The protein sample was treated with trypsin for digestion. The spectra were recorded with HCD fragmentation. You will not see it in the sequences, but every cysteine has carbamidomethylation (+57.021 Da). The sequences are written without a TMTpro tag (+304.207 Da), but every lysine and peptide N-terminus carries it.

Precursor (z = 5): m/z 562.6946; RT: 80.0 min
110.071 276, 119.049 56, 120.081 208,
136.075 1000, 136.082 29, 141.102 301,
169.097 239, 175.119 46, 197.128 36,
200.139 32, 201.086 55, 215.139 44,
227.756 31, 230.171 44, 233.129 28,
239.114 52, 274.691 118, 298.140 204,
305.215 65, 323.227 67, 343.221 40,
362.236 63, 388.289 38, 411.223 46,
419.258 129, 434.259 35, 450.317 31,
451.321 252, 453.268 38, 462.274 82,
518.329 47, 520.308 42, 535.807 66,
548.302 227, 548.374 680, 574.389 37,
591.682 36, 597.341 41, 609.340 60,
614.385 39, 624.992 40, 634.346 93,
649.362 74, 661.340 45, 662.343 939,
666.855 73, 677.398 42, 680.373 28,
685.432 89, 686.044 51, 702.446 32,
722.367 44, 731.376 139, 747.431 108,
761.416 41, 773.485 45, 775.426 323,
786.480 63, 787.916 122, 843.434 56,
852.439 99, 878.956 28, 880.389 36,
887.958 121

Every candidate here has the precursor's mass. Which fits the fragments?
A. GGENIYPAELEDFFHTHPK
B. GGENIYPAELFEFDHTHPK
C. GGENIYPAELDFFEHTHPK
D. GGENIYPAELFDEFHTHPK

A
Looking at matched b and y ions, we get 19 for A, 16 for B, 16 for C and 17 for D.

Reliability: 0.99
Assigned peaks:
y1 +K: 451.321
y2 +P: 548.374
y2 2+: 274.691
y3 +H: 685.432
y3 2+: 343.221
y4 +T: 786.480
y5 2+ +H: 462.274
y6 2+ +F: 535.807
y7 2+ +F: 609.340
y8 2+ +D: 666.855
y9 2+ +E: 731.376
y10 2+ +L: 787.916
y11 2+ +E: 852.439
y12 2+ +A: 887.958
b1 +G: 362.236
b2 +G: 419.258
b3 +E: 548.302
b4 +N: 662.343
b5 +I: 775.426
y5-H2O 2+: 453.268
y9-H2O 2+: 722.367
y11-H2O 2+: 843.434
y12-H2O 2+: 878.956
a3: 520.308
a4: 634.346
a5: 747.431
int(PA-CO): 141.102
int(PA): 169.097
int(AE): 201.086
int(HT): 239.114
int(PAE): 298.140
int(PAEL): 411.223
imm(H): 110.071
imm(F): 120.081
imm(Y): 136.075
cleaved tag: 305.215